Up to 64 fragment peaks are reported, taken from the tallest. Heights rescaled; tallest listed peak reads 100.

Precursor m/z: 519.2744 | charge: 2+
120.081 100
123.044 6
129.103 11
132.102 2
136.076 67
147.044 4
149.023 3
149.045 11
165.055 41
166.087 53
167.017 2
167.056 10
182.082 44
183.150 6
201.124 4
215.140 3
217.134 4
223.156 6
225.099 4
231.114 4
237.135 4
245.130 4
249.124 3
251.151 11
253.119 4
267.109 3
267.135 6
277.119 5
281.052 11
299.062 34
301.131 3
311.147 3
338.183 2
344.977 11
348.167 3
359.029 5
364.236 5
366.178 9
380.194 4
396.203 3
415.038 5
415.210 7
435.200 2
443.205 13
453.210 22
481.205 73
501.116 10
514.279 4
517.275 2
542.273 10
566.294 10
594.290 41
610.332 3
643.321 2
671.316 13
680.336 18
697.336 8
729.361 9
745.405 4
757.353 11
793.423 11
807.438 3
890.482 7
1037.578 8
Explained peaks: 182.082 = y1 +Y | 338.183 = y2 +R | 453.210 = y3 +D | 680.336 = y6 +GIG | 793.423 = y7 +I | 890.482 = y8 +P | 245.130 = b2 +FP | 435.200 = y3-H2O | 217.134 = a2 | 120.081 = Imm-F | 136.076 = Imm-Y
Assignment: FPIGIGDRY, 0.95
Molecular formula: C49H72N12O13; Bond coverage: 6 of 8; Protein match: von Willebrand factor (VWF, P04275); Position in protein: 1823-1831; Species: Homo sapiens; Neutral mass: 1036.534 Da

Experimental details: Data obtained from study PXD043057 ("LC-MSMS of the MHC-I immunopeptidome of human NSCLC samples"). Sample source (organism): Homo sapiens. Experimental condition: material: lung tumor tissue; clinical group: non-small cell lung carcinoma; extract: MHC class I immunoprecipitation (W6/32), eluted peptides. Data were acquired on peptides that had not been treated with a protease. Which instrument? orbitrap.